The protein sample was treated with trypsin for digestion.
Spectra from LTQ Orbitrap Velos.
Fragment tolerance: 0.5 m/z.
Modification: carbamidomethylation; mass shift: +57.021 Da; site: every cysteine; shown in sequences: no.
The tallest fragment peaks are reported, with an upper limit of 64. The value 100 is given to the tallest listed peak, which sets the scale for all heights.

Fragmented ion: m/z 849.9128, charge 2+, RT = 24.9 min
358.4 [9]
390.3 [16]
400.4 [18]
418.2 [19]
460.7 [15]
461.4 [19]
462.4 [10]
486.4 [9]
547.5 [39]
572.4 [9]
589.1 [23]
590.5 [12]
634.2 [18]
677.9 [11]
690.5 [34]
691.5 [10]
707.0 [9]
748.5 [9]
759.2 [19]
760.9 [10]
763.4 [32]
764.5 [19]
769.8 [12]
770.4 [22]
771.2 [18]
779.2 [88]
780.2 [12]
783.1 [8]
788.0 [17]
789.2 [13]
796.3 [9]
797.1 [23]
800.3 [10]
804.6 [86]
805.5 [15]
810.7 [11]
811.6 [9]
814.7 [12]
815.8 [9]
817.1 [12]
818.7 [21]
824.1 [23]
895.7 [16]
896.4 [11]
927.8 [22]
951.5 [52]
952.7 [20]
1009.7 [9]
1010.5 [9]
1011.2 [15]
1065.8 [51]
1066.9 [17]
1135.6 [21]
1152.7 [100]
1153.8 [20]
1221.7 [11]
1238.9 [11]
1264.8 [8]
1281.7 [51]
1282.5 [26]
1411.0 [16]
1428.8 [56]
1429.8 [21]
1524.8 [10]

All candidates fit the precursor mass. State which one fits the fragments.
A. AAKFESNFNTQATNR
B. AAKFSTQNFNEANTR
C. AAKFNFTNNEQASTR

Answer: A
Tally of matched b and y ions: 21 for A, 11 for B and 11 for C.

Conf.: 0.99
Marked peaks: 390.3 y(3), 461.4 y(4), 690.5 y(6), 804.6 y(7), 951.5 y(8), 1065.8 y(9), 1152.7 y(10), 1281.7 y(11), 1428.8 y(12), 779.2 y(13)++, 814.7 y(14)++, 418.2 b(4), 547.5 b(5), 634.2 b(6), 748.5 b(7), 895.7 b(8), 1009.7 b(9), 1238.9 b(11), 1524.8 b(14), 572.4 y(5)-NH3, 1135.6 y(10)-NH3, 1264.8 y(11)-NH3, 400.4 b(4)-H2O, 1221.7 b(11)-NH3, 691.5 y(6) 13C, 805.5 y(7) 13C, 1066.9 y(9) 13C, 1153.8 y(10) 13C, 1282.5 y(11) 13C, 1429.8 y(12) 13C